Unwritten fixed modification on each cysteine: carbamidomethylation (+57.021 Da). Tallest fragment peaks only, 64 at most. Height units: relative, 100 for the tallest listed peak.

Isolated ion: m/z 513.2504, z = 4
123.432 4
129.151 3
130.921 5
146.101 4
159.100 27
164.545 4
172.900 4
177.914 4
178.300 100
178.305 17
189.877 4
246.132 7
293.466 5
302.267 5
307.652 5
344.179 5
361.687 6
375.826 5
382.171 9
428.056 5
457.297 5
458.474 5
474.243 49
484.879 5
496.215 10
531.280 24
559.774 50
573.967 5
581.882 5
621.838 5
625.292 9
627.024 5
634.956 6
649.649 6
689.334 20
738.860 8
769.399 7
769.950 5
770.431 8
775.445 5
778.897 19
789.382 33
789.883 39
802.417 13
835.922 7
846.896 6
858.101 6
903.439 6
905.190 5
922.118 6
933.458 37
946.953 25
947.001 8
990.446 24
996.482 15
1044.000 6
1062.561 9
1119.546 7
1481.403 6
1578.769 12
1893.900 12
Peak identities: 159.100 [z1 +R], 246.132 [z2 +S], 474.243 [z4 +DL], 689.334 [z6 +NT], 802.417 [z7 +I], 933.458 [z8 +M], 531.280 [z9^2 +K], 649.649 [z16^3], 382.171 [c3 +SNY], 496.215 [c4 +N], 990.446 [c8], 559.774 [c9^2 +K], 625.292 [c10^2 +M], 738.860 [c12^2 +IN], 789.382 [c13^2 +T], 846.896 [c14^2 +D], 903.439 [c15^2 +L], 946.953 [c16^2 +S], 1062.561 [z9+H], 789.883 [c13^2 13C]
Leading candidate: SNYNLPM(ox)HKMINTDLSR (confidence 98%)
Modified residues: oxidation on M7; Error: -2.3 ppm; Explained intensity: 53%; Bond coverage: 12 of 16; Protein: Large ribosomal subunit protein uL4 (RPL4, P36578); Residues: 275-291; Order not fixed by the main ion series: N2-Y3, L5-H8

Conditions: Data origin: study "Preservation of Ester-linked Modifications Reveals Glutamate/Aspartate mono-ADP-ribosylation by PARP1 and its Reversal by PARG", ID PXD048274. Species of origin: Homo sapiens. Recorded for this sample: strain: U2OS; material: cells; genotype: HPF1 knockout; treatment: hydrogen peroxide; dose: 2 mM; time: 10 min; extract: nuclear soluble fraction, mono-ADP-ribose peptide enrichment. Cleaved with trypsin. How were the spectra acquired? On Orbitrap Fusion Lumos, using ETD.